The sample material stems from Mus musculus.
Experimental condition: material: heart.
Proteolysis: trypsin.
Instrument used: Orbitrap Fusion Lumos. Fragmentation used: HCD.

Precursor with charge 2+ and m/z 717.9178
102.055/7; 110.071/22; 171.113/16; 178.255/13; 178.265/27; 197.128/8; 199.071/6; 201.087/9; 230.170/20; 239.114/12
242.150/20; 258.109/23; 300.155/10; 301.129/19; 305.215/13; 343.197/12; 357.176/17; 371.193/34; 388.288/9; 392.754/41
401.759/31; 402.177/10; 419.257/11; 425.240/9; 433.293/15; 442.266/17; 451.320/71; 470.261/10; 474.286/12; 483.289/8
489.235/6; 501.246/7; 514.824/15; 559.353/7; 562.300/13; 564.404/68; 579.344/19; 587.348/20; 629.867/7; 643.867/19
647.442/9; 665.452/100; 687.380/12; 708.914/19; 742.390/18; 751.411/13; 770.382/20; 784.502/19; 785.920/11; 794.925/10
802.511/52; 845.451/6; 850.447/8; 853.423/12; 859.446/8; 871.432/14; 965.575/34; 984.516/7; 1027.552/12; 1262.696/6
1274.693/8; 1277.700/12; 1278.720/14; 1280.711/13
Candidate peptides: {"LGAEVYHTLK[+304.2071]": "99%"}
Modified residues: a TMTpro tag on K10
Chemical formula: C60[13C]7H108N14[15N]2O18
Theoretical neutral mass: 1433.8203 Da
Error: +0.5 ppm
Share of listed intensity explained: 63%
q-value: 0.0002
Protein: Gamma-enolase (Eno2, P17183)
Taxon: Mus musculus
Observed mass: 1433.821 Da
Order taken from the database: L1-G2
Identified fragments:
y1: 451.320
y2: 564.404
y3: 665.452
y4: 802.511
y5: 965.575
y5 2+: 483.289
b2: 171.113
b3: 242.150
b4: 371.193
b5: 470.261
b7: 770.382
b8: 871.432
b9: 984.516
y3-H2O: 647.442
y4-H2O: 784.502
y5-H2O 2+: 474.286
b8-H2O: 853.423
a4: 343.197
a5: 442.266
a7: 742.390
parent-H2O 2+: 708.914
int. AE: 201.087
int. HT: 239.114
int. GAE: 258.109
int. AEV: 300.155
int. YH: 301.129
int. GAEV: 357.176
int. YHT: 402.177
int. VYHT: 501.246
immonium E: 102.055
immonium H: 110.071
intact tag: 305.215